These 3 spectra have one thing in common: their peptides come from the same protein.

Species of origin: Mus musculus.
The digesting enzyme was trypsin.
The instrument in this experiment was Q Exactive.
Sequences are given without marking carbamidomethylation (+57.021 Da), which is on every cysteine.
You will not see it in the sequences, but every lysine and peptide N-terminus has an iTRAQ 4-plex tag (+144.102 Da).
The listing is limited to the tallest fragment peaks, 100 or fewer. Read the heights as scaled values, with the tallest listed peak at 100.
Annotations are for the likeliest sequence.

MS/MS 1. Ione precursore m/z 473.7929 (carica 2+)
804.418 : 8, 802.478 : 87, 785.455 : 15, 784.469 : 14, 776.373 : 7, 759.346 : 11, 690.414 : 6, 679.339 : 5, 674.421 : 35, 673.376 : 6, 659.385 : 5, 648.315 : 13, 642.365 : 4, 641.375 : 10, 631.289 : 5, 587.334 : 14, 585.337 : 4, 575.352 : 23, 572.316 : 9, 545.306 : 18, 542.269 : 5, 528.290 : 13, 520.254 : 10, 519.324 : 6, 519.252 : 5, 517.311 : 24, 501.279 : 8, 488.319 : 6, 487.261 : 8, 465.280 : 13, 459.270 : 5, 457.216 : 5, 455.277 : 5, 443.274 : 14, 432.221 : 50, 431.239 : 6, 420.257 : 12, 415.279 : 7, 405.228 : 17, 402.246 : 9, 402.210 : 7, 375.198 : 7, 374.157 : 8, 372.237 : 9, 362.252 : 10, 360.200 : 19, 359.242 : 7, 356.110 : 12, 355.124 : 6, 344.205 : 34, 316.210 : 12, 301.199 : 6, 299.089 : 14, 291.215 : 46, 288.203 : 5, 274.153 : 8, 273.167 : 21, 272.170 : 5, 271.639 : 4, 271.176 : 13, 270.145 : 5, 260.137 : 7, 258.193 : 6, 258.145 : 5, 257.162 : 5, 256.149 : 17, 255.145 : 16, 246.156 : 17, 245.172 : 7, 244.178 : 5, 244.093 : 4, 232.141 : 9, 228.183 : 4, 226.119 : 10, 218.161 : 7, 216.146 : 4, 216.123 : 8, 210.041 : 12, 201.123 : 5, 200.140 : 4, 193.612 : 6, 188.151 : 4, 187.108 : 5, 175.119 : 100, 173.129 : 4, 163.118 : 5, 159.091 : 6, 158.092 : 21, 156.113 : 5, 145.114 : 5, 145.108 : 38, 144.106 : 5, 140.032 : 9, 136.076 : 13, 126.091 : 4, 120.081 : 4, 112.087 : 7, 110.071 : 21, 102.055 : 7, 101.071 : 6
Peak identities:
101.071 imm. Q
112.087 imm. R-NH3
145.108 whole tag
158.092 y1-NH3
175.119 y1
245.172 a1
271.176 y2-NH3
273.167 b1
288.203 y2
372.237 b2
459.270 b3
465.280 parent-NH3 2+
488.319 y4
528.290 b4-H2O
575.352 y5
641.375 b5-H2O
642.365 b5-NH3
659.385 b5
674.421 y6
Interpretation: QVSSLIR
Estimated probability: 0.98

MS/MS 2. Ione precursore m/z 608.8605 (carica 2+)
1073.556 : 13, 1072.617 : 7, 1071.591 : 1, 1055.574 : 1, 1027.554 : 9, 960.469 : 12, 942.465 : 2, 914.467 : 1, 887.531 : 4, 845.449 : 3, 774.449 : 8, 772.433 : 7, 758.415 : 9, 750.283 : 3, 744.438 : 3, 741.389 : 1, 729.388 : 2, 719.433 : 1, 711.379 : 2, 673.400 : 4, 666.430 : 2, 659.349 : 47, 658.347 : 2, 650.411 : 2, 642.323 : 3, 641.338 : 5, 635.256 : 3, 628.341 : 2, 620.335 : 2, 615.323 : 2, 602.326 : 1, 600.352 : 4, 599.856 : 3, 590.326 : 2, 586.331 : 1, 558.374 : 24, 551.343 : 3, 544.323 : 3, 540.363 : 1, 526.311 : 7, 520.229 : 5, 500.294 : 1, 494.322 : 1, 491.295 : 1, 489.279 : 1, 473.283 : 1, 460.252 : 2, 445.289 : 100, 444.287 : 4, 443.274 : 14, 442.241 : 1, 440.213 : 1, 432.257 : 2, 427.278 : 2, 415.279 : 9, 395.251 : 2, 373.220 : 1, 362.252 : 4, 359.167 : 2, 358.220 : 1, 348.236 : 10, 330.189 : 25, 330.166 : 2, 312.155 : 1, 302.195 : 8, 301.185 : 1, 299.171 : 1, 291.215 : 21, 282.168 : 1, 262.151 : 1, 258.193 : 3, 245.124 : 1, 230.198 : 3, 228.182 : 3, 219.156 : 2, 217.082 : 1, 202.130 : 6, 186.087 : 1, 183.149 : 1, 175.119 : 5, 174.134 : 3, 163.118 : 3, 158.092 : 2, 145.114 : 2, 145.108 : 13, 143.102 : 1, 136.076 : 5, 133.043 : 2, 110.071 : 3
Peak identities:
145.108 whole tag
174.134 a1
202.130 b1
217.082 internal TD
291.215 y1
302.195 a2
312.155 internal LTD-H2O
330.166 internal LTD
330.189 b2
348.236 y2
415.279 a3
427.278 y3-H2O
443.274 b3
445.289 y3
526.311 b4-H2O
540.363 y4-H2O
544.323 b4
558.374 y4
599.856 parent-H2O 2+
600.352 parent-NH3 2+
641.338 b5-H2O
642.323 b5-NH3
659.349 b5
673.400 y5
744.438 a6
772.433 b6
774.449 y6
887.531 y7
Interpretation: GQLTDIPGK
Estimated probability: 0.99

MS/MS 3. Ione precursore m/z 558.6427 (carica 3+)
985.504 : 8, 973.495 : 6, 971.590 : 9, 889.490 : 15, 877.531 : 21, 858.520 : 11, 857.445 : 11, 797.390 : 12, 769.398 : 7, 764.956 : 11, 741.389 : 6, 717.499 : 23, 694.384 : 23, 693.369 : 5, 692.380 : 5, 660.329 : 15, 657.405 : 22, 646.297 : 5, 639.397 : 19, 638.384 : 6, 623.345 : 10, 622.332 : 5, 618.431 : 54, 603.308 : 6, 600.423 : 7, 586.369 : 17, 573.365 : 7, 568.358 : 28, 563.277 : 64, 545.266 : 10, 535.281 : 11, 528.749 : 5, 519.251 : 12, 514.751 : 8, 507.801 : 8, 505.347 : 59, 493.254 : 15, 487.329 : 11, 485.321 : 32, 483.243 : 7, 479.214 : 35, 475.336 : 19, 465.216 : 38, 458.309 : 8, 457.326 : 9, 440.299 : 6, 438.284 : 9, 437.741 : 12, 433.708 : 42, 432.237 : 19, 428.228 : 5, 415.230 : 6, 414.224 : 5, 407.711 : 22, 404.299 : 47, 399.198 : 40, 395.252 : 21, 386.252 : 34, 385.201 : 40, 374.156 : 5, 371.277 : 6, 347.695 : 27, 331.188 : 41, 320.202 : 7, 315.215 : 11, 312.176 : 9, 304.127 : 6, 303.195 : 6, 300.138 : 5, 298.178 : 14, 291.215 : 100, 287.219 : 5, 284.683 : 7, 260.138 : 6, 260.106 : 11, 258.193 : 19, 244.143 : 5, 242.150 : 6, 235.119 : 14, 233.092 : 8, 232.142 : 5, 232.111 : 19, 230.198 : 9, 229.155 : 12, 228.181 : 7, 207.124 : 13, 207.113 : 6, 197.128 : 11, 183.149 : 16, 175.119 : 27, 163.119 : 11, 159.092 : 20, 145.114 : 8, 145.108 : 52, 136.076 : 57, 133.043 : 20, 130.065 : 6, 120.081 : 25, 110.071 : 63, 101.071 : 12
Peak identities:
110.071 imm. H
133.043 imm. C(cam)
145.108 whole tag
159.092 imm. W
291.215 y1
303.195 a1
331.188 b1
399.198 b5 2+
404.299 y2
414.224 b2-H2O
432.237 b2
479.214 b6 2+
505.347 y3
507.801 y7 2+
528.749 b7 2+
535.281 a3
545.266 b3-H2O
563.277 b3
600.423 y4-H2O
618.431 y4
660.329 b4
717.499 y5
769.398 a5
797.390 b5
877.531 y6
Interpretation: WTMPHCVLTLK
Estimated probability: 0.99

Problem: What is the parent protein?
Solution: Lysophospholipid acyltransferase 5 (Lpcat3, Q91V01).

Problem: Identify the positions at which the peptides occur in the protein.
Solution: WTMPHCVLTLK (141-151), GQLTDIPGK (214-222), QVSSLIR (396-402).

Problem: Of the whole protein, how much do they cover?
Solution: The sequence coverage is 27 of 487 residues, equal to 6%.